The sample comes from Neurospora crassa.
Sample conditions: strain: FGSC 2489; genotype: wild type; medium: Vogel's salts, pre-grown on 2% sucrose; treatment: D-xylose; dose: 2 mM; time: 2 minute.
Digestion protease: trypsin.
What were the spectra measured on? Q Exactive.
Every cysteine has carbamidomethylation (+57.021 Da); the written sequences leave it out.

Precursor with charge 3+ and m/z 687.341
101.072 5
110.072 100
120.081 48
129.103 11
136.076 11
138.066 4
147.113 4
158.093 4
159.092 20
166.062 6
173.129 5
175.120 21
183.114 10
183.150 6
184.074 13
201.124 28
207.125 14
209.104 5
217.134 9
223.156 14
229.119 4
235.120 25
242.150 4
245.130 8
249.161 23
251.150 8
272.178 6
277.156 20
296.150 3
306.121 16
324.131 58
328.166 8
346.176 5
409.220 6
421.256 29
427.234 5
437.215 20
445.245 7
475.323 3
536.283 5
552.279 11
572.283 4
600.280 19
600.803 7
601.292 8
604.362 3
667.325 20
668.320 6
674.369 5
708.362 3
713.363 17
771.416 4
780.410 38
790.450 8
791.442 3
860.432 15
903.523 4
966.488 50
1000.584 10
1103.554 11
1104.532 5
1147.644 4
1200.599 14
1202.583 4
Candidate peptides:
1. DAHIYIFPHWIMDFVR, probability 99%
Mods: none
Formula: C100H138N24O22S
Calculated mass: 2059.0138 Da
Matched intensity: 77%
Protein match: Mannose-1-phosphate guanyltransferase (NCU03548, Q1K4M0)
Residues: 254-269
Fragment assignments:
101.072 5 unknown
110.072 100 imm. H
120.081 48 imm. F
129.103 11 unknown
136.076 11 imm. Y
138.066 4 unknown
147.113 4 unknown
158.093 4 y1-NH3
159.092 20 imm. W
166.062 6 unknown
173.129 5 unknown
175.120 21 y1
183.114 10 unknown
183.150 6 unknown
184.074 13 unknown
201.124 28 unknown
207.125 14 int. PH-CO
209.104 5 int. AH
217.134 9 int. FP-CO
223.156 14 int. HI-CO
229.119 4 unknown
235.120 25 int. PH
242.150 4 unknown
245.130 8 int. FP
249.161 23 int. IY-CO
251.150 8 int. HI
272.178 6 unknown
277.156 20 int. IY
296.150 3 unknown
306.121 16 b3-H2O
324.131 58 b3
328.166 8 unknown
346.176 5 unknown
409.220 6 a4
421.256 29 y3
427.234 5 unknown
437.215 20 b4
445.245 7 unknown
475.323 3 unknown
536.283 5 y4
552.279 11 y8^2
572.283 4 a5
600.280 19 b5
600.803 7 y9^2
601.292 8 unknown
604.362 3 unknown
667.325 20 y5
668.320 6 unknown
674.369 5 unknown
708.362 3 unknown
713.363 17 b6
771.416 4 unknown
780.410 38 y6
790.450 8 unknown
791.442 3 unknown
860.432 15 b7
903.523 4 unknown
966.488 50 y7
1000.584 10 unknown
1103.554 11 y8
1104.532 5 unknown
1147.644 4 unknown
1200.599 14 y9
1202.583 4 unknown